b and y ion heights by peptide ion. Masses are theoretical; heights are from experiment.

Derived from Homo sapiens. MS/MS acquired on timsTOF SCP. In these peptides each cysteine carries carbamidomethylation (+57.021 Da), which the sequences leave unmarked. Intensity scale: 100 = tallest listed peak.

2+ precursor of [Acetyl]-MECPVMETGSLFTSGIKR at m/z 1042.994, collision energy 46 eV
303.10 78 b2
303.21 84 y2
416.30 58 y3
463.13 75 b3
560.18 100 b4
560.35 71 y5
661.40 55 y6
808.47 62 y7
919.34 78 b7
1065.61 80 y10
1166.65 61 y11

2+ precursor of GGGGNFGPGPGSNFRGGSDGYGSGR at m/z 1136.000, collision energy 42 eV
319.17 46 y3
539.26 100 y5
596.28 59 y6
711.31 81 y7
1359.62 69 b15

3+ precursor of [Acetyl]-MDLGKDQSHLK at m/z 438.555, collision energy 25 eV
397.26 69 y3
456.75 90 y8 2+
484.29 60 y4
513.29 54 y9 2+
570.80 100 y10 2+
612.35 23 y5
727.37 37 y6
855.47 30 y7
912.49 72 y8

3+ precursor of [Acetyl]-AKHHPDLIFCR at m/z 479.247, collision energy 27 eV
242.15 18 b2
258.64 15 b4 2+
298.15 15 y4 2+
335.15 26 y2
354.70 9 y5 2+
364.68 76 b6 2+
379.21 28 b3
412.21 19 y6 2+
421.22 20 b7 2+
460.74 27 y7 2+
477.76 14 b8 2+
482.22 100 y3
516.27 48 b4
529.27 26 y8 2+
551.30 16 b9 2+
595.30 42 y4
597.80 23 y9 2+
613.32 18 b5
661.84 21 y10 2+
708.39 53 y5
728.35 19 b6
823.41 33 y6
841.43 5 b7
920.47 16 y7
954.52 5 b8
1057.52 5 y8

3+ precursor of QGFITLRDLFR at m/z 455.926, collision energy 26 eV
460.77 71 y7 2+
517.31 68 y8 2+
550.30 28 y4
590.85 100 y9 2+
619.36 57 y10 2+

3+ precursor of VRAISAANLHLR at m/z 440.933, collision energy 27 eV
213.13 8 y3 2+
256.18 13 b2
269.68 9 y4 2+
288.20 29 y2
326.70 20 y5 2+
327.21 21 b3
362.22 9 y6 2+
392.23 5 b8 2+
397.74 5 y7 2+
425.26 100 y3
440.30 36 b4
441.25 11 y8 2+
448.77 7 b9 2+
497.79 6 y9 2+
517.30 6 b10 2+
527.33 22 b5
533.31 8 y10 2+
538.35 8 y4
573.84 8 b11 2+
598.37 58 b6
652.39 49 y5
669.40 24 b7
723.43 28 y6
783.45 28 b8
794.46 7 y7
881.50 5 y8
896.53 6 b9
1065.62 5 y10

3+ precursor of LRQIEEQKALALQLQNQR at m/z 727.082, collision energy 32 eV
417.22 94 y3
449.24 49 b7 2+
450.26 76 y7 2+
511.34 100 b4
545.28 19 y4
548.81 48 b9 2+
605.35 55 b10 2+
640.38 44 b5
640.87 25 b11 2+
641.88 83 y11 2+
658.36 42 y5
697.41 44 b12 2+
786.42 28 y6
897.48 8 b7
970.54 45 y8
1025.57 57 b8
1096.61 33 b9

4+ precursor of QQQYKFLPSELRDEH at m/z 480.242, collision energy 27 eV
257.12 19 b2
285.12 81 y2
335.17 100 y5 2+
385.18 48 b3
400.15 56 y3
443.21 84 y7 2+
491.73 99 y8 2+
548.25 41 b4
548.28 76 y9 2+
556.25 43 y4
625.31 63 b10 2+
669.33 69 y5
798.37 12 y6
823.41 40 b6
885.41 27 y7
982.46 21 y8

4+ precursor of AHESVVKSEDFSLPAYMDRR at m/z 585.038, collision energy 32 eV
209.10 22 b2
289.15 29 y4 2+
331.22 63 y2
338.15 15 b3
370.68 31 y5 2+
425.18 22 b4
446.25 30 y3
454.72 82 y7 2+
524.25 5 b5
554.78 28 y9 2+
577.29 15 y4
615.29 32 b11 2+
623.31 23 b6
628.32 100 y10 2+
658.81 31 b12 2+
685.83 61 y11 2+
715.35 44 b13 2+
740.35 16 y5
750.35 58 y12 2+
793.87 29 y13 2+
811.39 9 y6
908.44 24 y7
967.48 4 b9
1021.52 34 y8